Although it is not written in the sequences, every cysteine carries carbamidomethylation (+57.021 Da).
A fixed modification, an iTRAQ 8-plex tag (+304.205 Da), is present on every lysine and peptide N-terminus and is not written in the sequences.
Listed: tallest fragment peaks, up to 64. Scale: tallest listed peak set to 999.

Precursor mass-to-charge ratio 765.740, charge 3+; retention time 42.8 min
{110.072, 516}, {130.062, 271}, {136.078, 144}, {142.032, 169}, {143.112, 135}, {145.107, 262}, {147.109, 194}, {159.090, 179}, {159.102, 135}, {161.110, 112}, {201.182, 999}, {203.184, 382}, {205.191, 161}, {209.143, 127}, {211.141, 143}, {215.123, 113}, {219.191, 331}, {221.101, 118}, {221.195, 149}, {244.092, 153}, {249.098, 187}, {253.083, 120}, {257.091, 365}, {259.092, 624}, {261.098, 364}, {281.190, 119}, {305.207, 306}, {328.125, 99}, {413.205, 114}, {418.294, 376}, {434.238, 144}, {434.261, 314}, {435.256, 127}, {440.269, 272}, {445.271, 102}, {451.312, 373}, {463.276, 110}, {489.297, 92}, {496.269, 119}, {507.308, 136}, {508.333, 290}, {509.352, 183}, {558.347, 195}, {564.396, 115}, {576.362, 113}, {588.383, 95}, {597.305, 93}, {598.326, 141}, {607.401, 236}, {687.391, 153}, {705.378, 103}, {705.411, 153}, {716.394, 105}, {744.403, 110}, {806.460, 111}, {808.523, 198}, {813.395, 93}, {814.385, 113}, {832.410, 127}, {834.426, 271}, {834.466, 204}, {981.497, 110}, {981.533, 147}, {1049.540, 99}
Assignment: LCSPCLIDYDFVGK
Probability correct: 0.90
Elemental formula: C89[13C]14H163N23[15N]2O29S2; Calculated mass: 2294.1900 Da; Matched intensity: 17%; Backbone bonds with an ion: 6 of 13; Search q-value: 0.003; From protein: Carbohydrate sulfotransferase (Chst8, B1WBV7); Protein positions: 327-340; Taxon: Rattus norvegicus
Matched peaks:
{110.072, 516} none, {130.062, 271} none, {136.078, 144} Imm-Y, {142.032, 169} none, {143.112, 135} none, {145.107, 262} none, {147.109, 194} none, {159.090, 179} none, {159.102, 135} none, {161.110, 112} none, {201.182, 999} none, {203.184, 382} none, {205.191, 161} none, {209.143, 127} none, {211.141, 143} none, {215.123, 113} none, {219.191, 331} none, {221.101, 118} none, {221.195, 149} none, {244.092, 153} none, {249.098, 187} none, {253.083, 120} none, {257.091, 365} none, {259.092, 624} none, {261.098, 364} none, {281.190, 119} none, {305.207, 306} whole tag, {328.125, 99} none, {413.205, 114} none, {418.294, 376} b1, {434.238, 144} none, {434.261, 314} none, {435.256, 127} y5^2, {440.269, 272} none, {445.271, 102} none, {451.312, 373} y1, {463.276, 110} none, {489.297, 92} none, {496.269, 119} none, {507.308, 136} none, {508.333, 290} y2, {509.352, 183} none, {558.347, 195} none, {564.396, 115} none, {576.362, 113} none, {588.383, 95} none, {597.305, 93} none, {598.326, 141} none, {607.401, 236} y3, {687.391, 153} y9^2, {705.378, 103} none, {705.411, 153} none, {716.394, 105} none, {744.403, 110} b4-18, {806.460, 111} none, {808.523, 198} none, {813.395, 93} none, {814.385, 113} none, {832.410, 127} none, {834.426, 271} none, {834.466, 204} none, {981.497, 110} none, {981.533, 147} none, {1049.540, 99} none

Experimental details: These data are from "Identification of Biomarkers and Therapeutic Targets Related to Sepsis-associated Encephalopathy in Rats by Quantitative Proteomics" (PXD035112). The biological material was derived from Rattus norvegicus. Experimental condition: strain: Sprague-Dawley; material: whole brain tissue; time: 24 h after surgery; mixed groups: cecal ligation and puncture sepsis and sham surgery. Digest: trypsin. Note that the instrument was TripleTOF 5600.